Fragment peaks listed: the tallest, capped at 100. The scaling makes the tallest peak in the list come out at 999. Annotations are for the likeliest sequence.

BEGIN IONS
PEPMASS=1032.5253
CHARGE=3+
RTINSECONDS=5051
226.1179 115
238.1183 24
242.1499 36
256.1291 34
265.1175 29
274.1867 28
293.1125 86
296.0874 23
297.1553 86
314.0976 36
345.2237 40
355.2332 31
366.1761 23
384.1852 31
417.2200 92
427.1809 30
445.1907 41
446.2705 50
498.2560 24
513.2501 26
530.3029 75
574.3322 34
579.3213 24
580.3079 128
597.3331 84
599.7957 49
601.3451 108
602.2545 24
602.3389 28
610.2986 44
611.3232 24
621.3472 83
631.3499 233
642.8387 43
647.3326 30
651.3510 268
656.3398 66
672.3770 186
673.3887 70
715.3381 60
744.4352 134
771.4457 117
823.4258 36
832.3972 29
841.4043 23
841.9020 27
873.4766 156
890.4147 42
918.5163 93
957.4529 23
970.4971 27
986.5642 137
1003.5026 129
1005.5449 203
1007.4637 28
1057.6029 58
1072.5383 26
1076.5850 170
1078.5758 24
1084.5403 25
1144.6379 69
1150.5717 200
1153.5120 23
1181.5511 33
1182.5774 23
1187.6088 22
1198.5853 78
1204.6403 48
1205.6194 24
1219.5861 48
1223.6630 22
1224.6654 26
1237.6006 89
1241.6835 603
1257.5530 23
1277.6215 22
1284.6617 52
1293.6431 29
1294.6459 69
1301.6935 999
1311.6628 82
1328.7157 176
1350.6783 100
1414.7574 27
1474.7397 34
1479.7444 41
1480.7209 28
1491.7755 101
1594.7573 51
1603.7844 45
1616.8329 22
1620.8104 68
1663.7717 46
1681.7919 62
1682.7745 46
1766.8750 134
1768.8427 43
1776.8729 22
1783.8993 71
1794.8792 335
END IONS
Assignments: 417.2200: y3 | 530.3029: y4 | 601.3451: y5 | 672.3770: y6 | 771.4457: y7 | 918.5163: y8 | 1005.5449: y9 | 1076.5850: y10 | 1204.6403: y11 | 1301.6935: y12 | 651.3510: y12²⁺ | 1616.8329: y15 | 890.4147: b8 | 1003.5026: b9 | 1150.5717: b10 | 1237.6006: b11 | 1350.6783: b12 | 1479.7444: b13 | 1594.7573: b14 | 1681.7919: b15 | 841.4043: b15²⁺ | 1794.8792: b16 | 1187.6088: y11-NH3 | 1284.6617: y12-NH3 | 642.8387: y12-NH3²⁺ | 1294.6459: y23-H2O²⁺ | 1219.5861: b11-H2O | 610.2986: b11-H2O²⁺ | 1663.7717: b15-H2O | 832.3972: b15-H2O²⁺ | 1776.8729: b16-H2O | 1766.8750: a16 | 226.1179: internal PQ | 297.1553: internal PQA | 384.1852: internal PQAS | 445.1907: internal SLED | 841.9020: b15²⁺ iso1
Likeliest peptide: STTVTRDELFSLEDSLPQASFVAALNQR, secure, 99%
Share of listed intensity explained: 53% | Bonds covered: 18 of 27 | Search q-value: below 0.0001 | Residues the ladder does not order: S1-E8, N26-R28
Looks chimeric with: QLLGNAPEFNNIYEYSPSALELGQTAVR, 3+, precursor 1032.19. Ions: 242.1499: b2 | 274.1867: y2 | 345.2237: y3 | 355.2332: b3 | 446.2705: y4 | 574.3322: y5 | 597.3331: b6 | 631.3499: y6 | 744.4352: y7 | 823.4258: b8 | 873.4766: y8 | 970.4971: b9 | 986.5642: y9 | 1057.6029: y10 | 1084.5403: b10 | 1198.5853: b11 | 1241.6835: y12 | 1311.6628: b12 | 1328.7157: y13 | 1491.7755: y14 | 1620.8104: y15

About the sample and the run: In terms of species, the sample is from Nasonia vitripennis. The proteins underwent trypsin digestion. What were the spectra measured on? Q Exactive HF.